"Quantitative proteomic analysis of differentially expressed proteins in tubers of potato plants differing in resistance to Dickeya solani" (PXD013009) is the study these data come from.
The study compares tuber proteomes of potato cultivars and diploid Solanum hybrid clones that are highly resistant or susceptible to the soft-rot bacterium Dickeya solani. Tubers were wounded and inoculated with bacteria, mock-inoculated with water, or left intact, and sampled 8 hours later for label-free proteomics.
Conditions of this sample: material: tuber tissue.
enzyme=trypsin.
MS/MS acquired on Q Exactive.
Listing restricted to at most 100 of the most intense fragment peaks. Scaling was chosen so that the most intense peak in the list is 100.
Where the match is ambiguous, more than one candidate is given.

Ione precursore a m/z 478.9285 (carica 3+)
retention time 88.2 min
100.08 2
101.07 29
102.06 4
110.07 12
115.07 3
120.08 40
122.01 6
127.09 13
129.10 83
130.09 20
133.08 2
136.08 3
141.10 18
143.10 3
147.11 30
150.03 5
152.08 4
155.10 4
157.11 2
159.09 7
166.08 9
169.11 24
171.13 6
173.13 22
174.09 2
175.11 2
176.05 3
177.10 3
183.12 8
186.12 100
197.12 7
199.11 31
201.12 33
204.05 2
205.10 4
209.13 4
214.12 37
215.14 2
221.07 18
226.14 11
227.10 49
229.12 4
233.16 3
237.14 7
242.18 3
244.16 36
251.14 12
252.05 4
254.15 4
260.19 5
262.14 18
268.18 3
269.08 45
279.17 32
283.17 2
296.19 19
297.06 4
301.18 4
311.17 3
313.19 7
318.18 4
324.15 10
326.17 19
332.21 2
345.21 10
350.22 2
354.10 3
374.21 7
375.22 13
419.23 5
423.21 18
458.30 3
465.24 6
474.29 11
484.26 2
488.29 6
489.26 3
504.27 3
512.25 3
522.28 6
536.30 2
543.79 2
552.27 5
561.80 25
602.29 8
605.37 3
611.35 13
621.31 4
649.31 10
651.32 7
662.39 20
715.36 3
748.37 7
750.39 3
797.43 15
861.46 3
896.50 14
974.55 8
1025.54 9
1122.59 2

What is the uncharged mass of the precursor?
Taking the proton mass 1.00728 off the m/z and then multiplying by 3 gives 1433.764 Da.

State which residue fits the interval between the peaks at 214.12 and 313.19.
The gap comes to 99.07. The residue that fits is valine (V), residue mass 99.07.

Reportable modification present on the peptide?
Modifications to report: none.

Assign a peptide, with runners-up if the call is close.
NVVPEVWHVLDK
Confidence: confident

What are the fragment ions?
[(186.12, "a2+"), (214.12, "b2+"), (147.11, "y1+"), (561.80, "y9++"), (130.09, "y1-NH3+"), (326.17, "internal-VPE"), (423.21, "internal-VWH"), (262.14, "y2+"), (797.43, "y6+"), (896.50, "y7+"), (611.35, "y5+"), (110.07, "imm. H"), (474.29, "y4+"), (649.31, "internal-PEVWH"), (1025.54, "y8+"), (159.09, "imm. W"), (313.19, "b3+"), (465.24, "internal-HVLD"), (522.28, "internal-VWHV"), (512.25, "internal-PEVW"), (504.27, "y8-H2O++"), (536.30, "internal-WHVL"), (1122.59, "y9+"), (350.22, "internal-HVL")]

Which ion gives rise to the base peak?
m/z 186.12, ion a2+, the first 2 residues (NV), charge 1+, minus CO.

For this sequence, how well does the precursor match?
The m/z should be 478.9295 in theory, so the error is -2.1 ppm.